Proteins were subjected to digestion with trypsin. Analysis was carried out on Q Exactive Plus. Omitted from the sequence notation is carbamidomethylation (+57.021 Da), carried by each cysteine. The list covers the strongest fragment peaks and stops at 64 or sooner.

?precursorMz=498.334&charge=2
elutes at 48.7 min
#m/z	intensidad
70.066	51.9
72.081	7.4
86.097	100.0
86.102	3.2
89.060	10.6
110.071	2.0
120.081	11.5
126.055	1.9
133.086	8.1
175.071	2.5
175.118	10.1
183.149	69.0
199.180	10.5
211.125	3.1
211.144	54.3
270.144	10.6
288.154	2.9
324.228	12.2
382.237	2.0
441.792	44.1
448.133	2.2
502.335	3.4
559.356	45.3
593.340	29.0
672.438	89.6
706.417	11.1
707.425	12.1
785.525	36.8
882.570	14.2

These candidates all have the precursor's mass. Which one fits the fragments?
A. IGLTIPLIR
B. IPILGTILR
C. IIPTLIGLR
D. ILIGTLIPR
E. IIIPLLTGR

(B)

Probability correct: 0.99
Ions assigned: 70.07 (P immonium) | 86.10 (L/I immonium) | 175.12 (y_1) | 183.15 (a_2) | 211.14 (b_2) | 324.23 (b_3) | 441.79 (y_8++) | 502.34 (y_4) | 559.36 (y_5) | 672.44 (y_6) | 785.53 (y_7) | 882.57 (y_8)